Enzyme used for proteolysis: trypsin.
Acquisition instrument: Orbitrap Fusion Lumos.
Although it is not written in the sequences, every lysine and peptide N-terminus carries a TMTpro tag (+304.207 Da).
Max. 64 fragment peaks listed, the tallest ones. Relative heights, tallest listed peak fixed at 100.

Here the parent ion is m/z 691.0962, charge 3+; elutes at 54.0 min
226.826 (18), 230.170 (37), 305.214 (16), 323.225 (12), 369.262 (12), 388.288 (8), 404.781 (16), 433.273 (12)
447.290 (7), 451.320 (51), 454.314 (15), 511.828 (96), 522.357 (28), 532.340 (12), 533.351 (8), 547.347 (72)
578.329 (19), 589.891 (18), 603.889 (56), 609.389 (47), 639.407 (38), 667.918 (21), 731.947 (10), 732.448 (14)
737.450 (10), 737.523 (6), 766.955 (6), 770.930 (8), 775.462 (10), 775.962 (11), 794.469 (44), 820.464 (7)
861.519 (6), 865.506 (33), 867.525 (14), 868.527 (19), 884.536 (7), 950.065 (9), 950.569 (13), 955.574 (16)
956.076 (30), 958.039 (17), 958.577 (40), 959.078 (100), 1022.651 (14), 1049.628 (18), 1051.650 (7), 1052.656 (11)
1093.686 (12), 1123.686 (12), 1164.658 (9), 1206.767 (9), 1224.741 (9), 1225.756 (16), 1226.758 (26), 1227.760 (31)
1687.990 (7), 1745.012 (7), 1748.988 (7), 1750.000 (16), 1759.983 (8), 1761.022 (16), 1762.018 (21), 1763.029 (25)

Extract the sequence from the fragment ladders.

Charge 3+ and m/z 691.0962 put the neutral mass of the precursor at 2070.267 Da.

y ions read from the C-terminal end; the starting point is water plus a proton (19.018):
y1 451.320: +432.302 = K(+304.21)
y2 522.357: +71.037 = A
y3 609.389: +87.032 = S
y4 737.450: +128.061 = Q
y5 794.469: +57.019 = G
y6 865.506: +71.037 = A
y8 1049.628: +184.122 = possibly A + L/I
y9 1164.658: +115.030 = D
MH+ minus the last y ion: 906.62 = an open gap

With a proton (1.007) as the starting point, the b ladder from the N-terminus reads:
b1 737.523: +736.516 = K(+304.21) with the terminal +304.21
b(n) 1022.651: +285.128 = possibly E + R, or V + W
b(n) 1093.686: +71.035 = A
b(n) 1206.767: +113.081 = L/I

Given the precursor mass, the b ion at 737.523 and the y ion at 1164.658 break bonds that are 170.10 apart: possibly A + V, or G + L/I

So far the sequence reads K[170.10]DALAGQSAK, with masses in place of the unread parts. I and L are not distinguished.

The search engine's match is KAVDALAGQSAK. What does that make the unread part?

Gap 170.10 -> AV (170.106)
Its calculated mass is 2070.262 Da, and the precursor gives 2070.267.

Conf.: 99%
Peak identities: 305.214: cleaved tag | 369.262: b1++ | 404.781: b2++ | 451.320: y1 | 454.314: b3++ | 511.828: b4++ | 522.357: y2 | 547.347: b5++ | 603.889: b6++ | 609.389: y3 | 639.407: b7++ | 667.918: b8++ | 731.947: b9++ | 732.448: b9++ isotope | 737.450: y4 | 737.523: b1 | 766.955: b10-NH3++ | 775.462: b10++ | 775.962: b10++ isotope | 794.469: y5 | 865.506: y6 | 1022.651: b4 | 1049.628: y8 | 1093.686: b5 | 1164.658: y9 | 1206.767: b6